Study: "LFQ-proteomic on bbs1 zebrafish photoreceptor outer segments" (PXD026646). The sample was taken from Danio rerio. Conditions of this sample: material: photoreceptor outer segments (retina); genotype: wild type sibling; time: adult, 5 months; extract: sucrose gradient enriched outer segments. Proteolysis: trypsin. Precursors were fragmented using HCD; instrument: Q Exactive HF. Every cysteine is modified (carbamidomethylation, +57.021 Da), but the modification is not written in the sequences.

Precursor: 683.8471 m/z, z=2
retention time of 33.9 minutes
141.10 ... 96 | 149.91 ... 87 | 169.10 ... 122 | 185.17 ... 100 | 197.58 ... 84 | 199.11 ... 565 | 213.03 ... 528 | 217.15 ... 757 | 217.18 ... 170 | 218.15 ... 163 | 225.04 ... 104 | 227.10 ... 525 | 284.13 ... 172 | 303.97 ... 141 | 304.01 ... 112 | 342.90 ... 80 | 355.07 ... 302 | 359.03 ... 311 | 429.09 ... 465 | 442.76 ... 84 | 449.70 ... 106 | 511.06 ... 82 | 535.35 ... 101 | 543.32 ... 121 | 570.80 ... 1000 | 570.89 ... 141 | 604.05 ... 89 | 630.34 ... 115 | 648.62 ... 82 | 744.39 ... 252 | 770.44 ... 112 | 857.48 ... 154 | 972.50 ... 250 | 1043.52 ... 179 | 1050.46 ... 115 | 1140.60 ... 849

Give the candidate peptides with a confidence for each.
PEPADINSPEVAK
Match confidence: 99%
Competing matches: none

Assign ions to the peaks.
{"141.10": "internal PA-CO", "169.10": "internal PA", "199.11": "a2", "218.15": "y2", "227.10": "b2", "284.13": "internal PAD", "543.32": "y5", "570.80": "y11²⁺", "630.34": "y6", "744.39": "y7", "857.48": "y8", "972.50": "y9", "1043.52": "y10", "1050.46": "b10", "1140.60": "y11"}

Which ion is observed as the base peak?
Ion y11²⁺ is the peak at m/z 570.80: the last 11 residues (PADINSPEVAK), charge 2+.

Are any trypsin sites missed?
There are none.